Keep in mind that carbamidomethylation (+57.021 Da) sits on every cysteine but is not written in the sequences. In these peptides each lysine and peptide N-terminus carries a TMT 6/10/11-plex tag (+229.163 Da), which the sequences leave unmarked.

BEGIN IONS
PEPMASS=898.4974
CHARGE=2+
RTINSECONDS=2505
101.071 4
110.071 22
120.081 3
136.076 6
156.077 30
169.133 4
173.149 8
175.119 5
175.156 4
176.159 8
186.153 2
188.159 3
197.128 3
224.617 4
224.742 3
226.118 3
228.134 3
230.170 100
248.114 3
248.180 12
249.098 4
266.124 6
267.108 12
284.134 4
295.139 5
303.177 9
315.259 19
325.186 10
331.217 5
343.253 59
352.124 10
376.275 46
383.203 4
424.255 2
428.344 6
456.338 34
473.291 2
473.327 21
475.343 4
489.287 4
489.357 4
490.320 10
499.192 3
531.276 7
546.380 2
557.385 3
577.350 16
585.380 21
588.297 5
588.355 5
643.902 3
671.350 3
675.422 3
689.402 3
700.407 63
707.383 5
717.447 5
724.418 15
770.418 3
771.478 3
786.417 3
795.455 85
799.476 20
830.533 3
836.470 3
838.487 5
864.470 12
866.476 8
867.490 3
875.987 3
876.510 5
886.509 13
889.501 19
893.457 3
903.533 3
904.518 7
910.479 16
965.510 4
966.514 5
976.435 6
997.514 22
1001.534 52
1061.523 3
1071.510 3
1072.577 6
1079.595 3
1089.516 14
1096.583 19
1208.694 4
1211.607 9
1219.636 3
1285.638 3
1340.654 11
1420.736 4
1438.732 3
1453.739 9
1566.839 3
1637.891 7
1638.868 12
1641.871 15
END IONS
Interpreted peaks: [(120.081, "immonium F"), (230.170, "tag ion"), (315.259, "a1"), (343.253, "b1"), (376.275, "y1"), (428.344, "a2"), (456.338, "b2"), (473.291, "y2-NH3"), (490.320, "y2"), (557.385, "a3"), (577.350, "y3"), (585.380, "b3"), (700.407, "b4"), (724.418, "y4"), (771.478, "a5"), (795.455, "y5"), (799.476, "b5"), (886.509, "b6"), (893.457, "y6-NH3"), (910.479, "y6"), (997.514, "y7"), (1001.534, "b7"), (1072.577, "b8"), (1096.583, "y8"), (1211.607, "y9"), (1219.636, "b9"), (1340.654, "y10"), (1453.739, "y11")]
Peptide: LIEDVSN(deam)AFSNK
Reliability: almost certain
Mods: deamidation on N7
Mass error: +1.8 ppm
Explained intensity: 60%
Bond coverage: 11 of 11
Source protein: Deoxyguanosinetriphosphate triphosphohydrolase (E8L03_12505, A0ABX6NGE6)
Residues: 318-329
Organism: Oceanidesulfovibrio marinus
Residues whose order the peaks leave open: none

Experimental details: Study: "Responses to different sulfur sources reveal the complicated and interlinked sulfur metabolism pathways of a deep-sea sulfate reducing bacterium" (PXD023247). The sample material stems from Oceanidesulfovibrio marinus. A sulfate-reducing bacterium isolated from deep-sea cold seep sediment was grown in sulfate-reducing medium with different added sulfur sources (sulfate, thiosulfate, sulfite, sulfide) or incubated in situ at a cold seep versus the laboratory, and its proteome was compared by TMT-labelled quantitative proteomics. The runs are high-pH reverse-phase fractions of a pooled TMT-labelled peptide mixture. Sample details: run type: fraction series; strain: CS1; material: cells. The peptides result from digestion with trypsin. The spectra come from Q Exactive Plus, and fragmentation was by HCD.